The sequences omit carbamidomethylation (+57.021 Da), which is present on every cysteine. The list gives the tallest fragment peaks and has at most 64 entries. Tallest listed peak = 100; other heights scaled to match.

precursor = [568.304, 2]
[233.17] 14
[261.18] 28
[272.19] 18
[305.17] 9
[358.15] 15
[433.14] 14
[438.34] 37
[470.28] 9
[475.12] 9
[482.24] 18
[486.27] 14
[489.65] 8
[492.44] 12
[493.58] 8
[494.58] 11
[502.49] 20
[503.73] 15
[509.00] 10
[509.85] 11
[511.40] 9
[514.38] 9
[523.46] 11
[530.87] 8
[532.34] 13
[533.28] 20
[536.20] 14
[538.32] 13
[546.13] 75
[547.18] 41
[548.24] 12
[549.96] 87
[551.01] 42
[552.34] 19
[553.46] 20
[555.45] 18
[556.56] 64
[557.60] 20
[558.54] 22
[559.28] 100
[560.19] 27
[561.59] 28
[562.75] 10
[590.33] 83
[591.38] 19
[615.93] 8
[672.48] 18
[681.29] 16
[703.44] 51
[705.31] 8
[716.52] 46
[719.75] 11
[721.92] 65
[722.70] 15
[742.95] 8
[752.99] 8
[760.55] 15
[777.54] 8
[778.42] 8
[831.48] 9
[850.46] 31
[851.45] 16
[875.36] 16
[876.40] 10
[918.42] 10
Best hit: GDIFLGDLSAK
Confidence in the match: very strong
Modifications: none
Chemical formula: C51H82N12O17
Theoretical neutral mass: 1134.5921 Da
Matched intensity: 27%
Bond coverage: 7 of 10
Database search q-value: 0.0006
Protein match: Uncharacterized protein (KP509_15G065100, A0A8T2T805)
Location: 49-59
Organism: Ceratopteris richardii
Precursor neutral mass: 1134.593 Da
Stretches of unproven order: G1-D2, D7-L8, A10-K11
Ions assigned: y(3) 305.17 | b(4) 433.14 | y(9)++ 482.24 | y(10)-H2O++ 530.87 | y(5) 533.28 | parent-H2O++ 559.28 | y(6) 590.33 | y(6) isotope 591.38 | y(7) 703.44 | b(8) 831.48 | y(8) 850.46 | y(8) isotope 851.45 | b(9) 918.42

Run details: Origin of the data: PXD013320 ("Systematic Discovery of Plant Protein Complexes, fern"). Sample origin: Ceratopteris richardii. Recorded for this sample: run type: fraction series; material: frond extract; extract: native extract, size exclusion chromatography. Digested with trypsin. Which instrument? Orbitrap Fusion. The fragment scans are low resolution (about ±0.5 m/z).